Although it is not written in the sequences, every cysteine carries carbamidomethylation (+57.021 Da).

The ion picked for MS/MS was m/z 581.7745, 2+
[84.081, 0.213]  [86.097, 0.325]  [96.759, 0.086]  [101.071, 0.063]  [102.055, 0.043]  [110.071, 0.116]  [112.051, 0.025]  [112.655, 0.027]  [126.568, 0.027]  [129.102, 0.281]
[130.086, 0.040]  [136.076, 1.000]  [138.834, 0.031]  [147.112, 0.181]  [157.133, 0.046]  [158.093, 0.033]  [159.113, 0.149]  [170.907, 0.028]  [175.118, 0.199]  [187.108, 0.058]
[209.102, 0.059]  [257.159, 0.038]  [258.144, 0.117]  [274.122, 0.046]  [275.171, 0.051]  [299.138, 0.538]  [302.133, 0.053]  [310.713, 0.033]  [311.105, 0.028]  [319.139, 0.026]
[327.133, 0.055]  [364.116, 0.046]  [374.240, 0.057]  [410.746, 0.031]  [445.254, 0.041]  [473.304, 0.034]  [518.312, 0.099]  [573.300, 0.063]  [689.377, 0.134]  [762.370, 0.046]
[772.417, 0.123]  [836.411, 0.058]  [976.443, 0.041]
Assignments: y1 +K 147.112, y2 +Q 275.171, y3 +V 374.240, y4 +V 473.304, y6 +TD 689.377, y7 +M[Oxidation] 836.411, b2 +YY 327.133, y1-H2O 129.102, y1-NH3 130.086, y2-H2O 257.159, y2-NH3 258.144, y7-CH4SO 772.417, a2 299.138, int. YM[Oxidation] 311.105, int. M[Oxidation]TD 364.116, K-NH3 immonium 84.081, Q immonium 101.071, Y immonium 136.076
Putative peptide: YYM[Oxidation]TDVVQK
P(correct): 0.99
Not ruled out: nothing close
Modified residues: oxidation on M3 | Elemental formula: C52H79N11O17S | Precursor error: -2.7 ppm | Share of listed intensity explained: 64% | Backbone bonds with an ion: 6 of 8 | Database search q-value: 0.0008 | Protein: phosphoglucomutase (alpha-D-glucose-1,6-bisphosphate-dependent) (TRIADDRAFT_29275, B3S4S6) | Protein positions: 64-72 | Neutral mass: 1161.534 Da

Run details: The sample was sourced from Trichoplax sp. H2. Conditions of this sample: material: whole animals. The protease here was trypsin. Run on Q Exactive, fragmented with HCD.